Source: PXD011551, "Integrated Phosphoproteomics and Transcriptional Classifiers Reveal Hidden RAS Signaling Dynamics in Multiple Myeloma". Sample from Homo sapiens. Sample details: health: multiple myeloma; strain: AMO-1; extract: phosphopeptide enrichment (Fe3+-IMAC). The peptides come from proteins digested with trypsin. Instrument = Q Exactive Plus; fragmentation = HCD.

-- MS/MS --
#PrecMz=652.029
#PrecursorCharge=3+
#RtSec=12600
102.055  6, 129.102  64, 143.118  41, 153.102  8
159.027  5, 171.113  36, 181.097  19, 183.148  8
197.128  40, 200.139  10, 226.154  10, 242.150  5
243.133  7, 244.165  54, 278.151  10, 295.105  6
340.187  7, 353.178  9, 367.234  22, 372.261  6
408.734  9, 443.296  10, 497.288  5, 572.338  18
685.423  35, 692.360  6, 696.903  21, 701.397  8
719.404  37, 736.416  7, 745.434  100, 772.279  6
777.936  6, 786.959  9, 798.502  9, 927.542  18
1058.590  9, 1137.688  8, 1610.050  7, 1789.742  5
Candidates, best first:
#1 GLLT(+79.97)PPASPLELLEAKPK (0.99)
Modified residues: phosphorylation on T4
Calculated monoisotopic mass: 1953.0588 Da
Peak annotations:
244.165  y2+
372.261  y3+
443.296  y4+
572.338  y5+
685.423  y6+
798.502  y7+
927.542  y8+
1137.688  y10+
696.903  y13++
745.434  y14++
171.113  b2+
129.102  y1-H2O+
226.154  y2-H2O+
736.416  y14-H2O++
786.959  y15-H3PO4++
153.102  b2-H2O+
367.234  b4-H3PO4+
719.404  b8-H3PO4+
1058.590  b11-H3PO4+
143.118  a2+
200.139  internal AK
243.133  internal LE
295.105  internal LT(+79.97)
340.187  internal PLE
102.055  Imm-E